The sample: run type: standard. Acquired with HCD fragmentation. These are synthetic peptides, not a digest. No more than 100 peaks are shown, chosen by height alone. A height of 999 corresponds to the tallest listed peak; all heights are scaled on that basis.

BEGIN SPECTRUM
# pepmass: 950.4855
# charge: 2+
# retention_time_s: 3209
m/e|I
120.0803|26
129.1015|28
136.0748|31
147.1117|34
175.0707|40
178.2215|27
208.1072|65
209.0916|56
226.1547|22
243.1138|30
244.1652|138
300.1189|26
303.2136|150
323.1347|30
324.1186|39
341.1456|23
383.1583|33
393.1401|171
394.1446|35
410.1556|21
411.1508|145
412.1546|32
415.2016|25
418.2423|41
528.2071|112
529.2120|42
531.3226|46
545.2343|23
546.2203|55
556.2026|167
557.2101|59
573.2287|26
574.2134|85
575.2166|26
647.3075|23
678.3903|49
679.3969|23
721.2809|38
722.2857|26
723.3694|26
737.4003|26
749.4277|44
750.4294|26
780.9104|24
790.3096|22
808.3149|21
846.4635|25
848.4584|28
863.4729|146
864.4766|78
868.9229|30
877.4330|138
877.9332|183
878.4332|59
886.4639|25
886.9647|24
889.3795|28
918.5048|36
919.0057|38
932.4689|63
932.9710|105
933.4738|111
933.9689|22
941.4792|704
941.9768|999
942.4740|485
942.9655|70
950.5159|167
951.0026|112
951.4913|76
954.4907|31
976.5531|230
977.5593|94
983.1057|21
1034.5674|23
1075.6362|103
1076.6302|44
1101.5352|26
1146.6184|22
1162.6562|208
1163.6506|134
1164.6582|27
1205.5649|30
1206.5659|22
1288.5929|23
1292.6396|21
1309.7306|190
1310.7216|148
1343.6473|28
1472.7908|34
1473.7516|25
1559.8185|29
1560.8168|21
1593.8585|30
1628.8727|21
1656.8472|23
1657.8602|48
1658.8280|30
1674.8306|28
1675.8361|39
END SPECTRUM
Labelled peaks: 147.1117: y(1), 303.2136: y(2), 418.2423: y(3), 531.3226: y(4), 678.3903: y(5), 749.4277: y(6), 863.4729: y(7), 976.5531: y(8), 1075.6362: y(9), 1162.6562: y(10), 1309.7306: y(11), 1472.7908: y(12), 1559.8185: y(13), 1674.8306: y(14), 886.4639: y(15)^2+, 341.1456: b(3), 877.4330: b(15)^2+, 129.1015: y(1)-H2O, 846.4635: y(7)-NH3, 1656.8472: y(14)-H2O, 877.9332: y(15)-NH3^2+, 208.1072: b(2)-H2O, 209.0916: b(2)-NH3, 323.1347: b(3)-H2O, 324.1186: b(3)-NH3, 411.1508: b(4)-NH3, 573.2287: b(5)-H2O, 574.2134: b(5)-NH3, 721.2809: b(6)-NH3, 808.3149: b(7)-NH3, 1205.5649: b(11)-NH3, 868.9229: b(15)-NH3^2+, 941.4792: prec-H2O^2+, 941.9768: prec-NH3^2+, 300.1189: int(PDS), 120.0803: immonium F, 136.0748: immonium Y, 412.1546: b(4)-NH3 isotope, 575.2166: b(5)-NH3 isotope, 679.3969: y(5) isotope, 722.2857: b(6)-NH3 isotope, 750.4294: y(6) isotope, 864.4766: y(7) isotope, 878.4332: y(15)-NH3^2+ isotope, 886.9647: y(15)^2+ isotope, 942.4740: prec-NH3^2+ isotope, 977.5593: y(8) isotope, 1076.6302: y(9) isotope, 1163.6506: y(10) isotope, 1164.6582: y(10) 2nd isotope, 1206.5659: b(11)-NH3 isotope, 1560.8168: y(13) isotope, 1675.8361: y(14) isotope
Ranking:
1. QPDSYFSVLNAFIDRK (very high, 99%)
Molecular formula: C87H130N22O26 | Calculated mass: 1898.9527 Da | Precursor mass error: +2.0 ppm | Explained intensity: 68% | Bonds covered: 15 of 15 | Measured neutral mass: 1898.956 Da